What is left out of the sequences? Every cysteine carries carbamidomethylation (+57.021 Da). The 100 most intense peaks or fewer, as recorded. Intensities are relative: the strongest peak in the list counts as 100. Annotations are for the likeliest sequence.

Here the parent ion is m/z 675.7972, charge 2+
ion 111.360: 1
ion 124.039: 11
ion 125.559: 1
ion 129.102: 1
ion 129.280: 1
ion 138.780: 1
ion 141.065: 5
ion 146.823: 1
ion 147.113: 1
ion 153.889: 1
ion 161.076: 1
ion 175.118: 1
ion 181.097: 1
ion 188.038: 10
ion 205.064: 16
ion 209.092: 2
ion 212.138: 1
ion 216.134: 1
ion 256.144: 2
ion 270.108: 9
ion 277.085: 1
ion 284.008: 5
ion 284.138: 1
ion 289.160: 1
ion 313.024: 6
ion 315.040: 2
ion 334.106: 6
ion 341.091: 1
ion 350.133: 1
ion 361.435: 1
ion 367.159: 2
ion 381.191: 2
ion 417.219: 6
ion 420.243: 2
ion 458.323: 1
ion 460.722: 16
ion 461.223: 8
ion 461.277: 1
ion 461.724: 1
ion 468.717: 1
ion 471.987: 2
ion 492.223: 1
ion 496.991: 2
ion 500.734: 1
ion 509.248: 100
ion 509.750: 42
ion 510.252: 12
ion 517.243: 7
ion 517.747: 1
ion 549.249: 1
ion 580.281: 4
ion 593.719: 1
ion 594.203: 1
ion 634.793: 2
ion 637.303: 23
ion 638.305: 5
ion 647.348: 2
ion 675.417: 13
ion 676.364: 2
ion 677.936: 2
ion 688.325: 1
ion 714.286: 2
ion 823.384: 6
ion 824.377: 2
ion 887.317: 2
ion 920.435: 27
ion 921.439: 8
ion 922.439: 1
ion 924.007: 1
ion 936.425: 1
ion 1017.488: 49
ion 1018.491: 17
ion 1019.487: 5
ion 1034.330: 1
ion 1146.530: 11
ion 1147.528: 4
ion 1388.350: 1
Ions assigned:
mz,ion
175.118,y1 +R
289.160,y2 +N
417.219,y3 +Q
580.281,y4 +Y
637.303,y5 +G
823.384,y6 +W
920.435,y7 +P
460.722,y7++
1017.488,y8 +P
509.248,y8++
1146.530,y9 +E
205.064,b2 +GM[+15.9949]
334.106,b3 +E
714.286,b6 +PPW
500.734,y8-NH3++
141.065,b2-CH4SO
270.108,b3-CH4SO
367.159,b4-CH4SO
256.144,int PW-CO
277.085,int M[+15.9949]E
284.138,int PW
381.191,int PPW
461.223,y7++ isotope
461.724,y7++ 2nd isotope
509.750,y8++ isotope
510.252,y8++ 2nd isotope
638.305,y5 isotope
921.439,y7 isotope
922.439,y7 2nd isotope
1018.491,y8 isotope
1019.487,y8 2nd isotope
1147.528,y9 isotope
Assignment: GM[+15.9949]EPPWGYQNR
Confidence in the match: 0.99
Modifications: oxidation on M2
Elemental formula: C59H83N17O18S
Calculated monoisotopic mass: 1349.5823 Da
Backbone bonds with an ion: 9 of 10
Protein match: Serine/threonine-protein kinase PLK4 (PLK4, O00444)
Position in protein: 575-585
Species: Homo sapiens
Order taken from the database: G1-M2

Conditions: organism=Homo sapiens. Enzyme used for proteolysis: trypsin. Precursor fragmentation: HCD.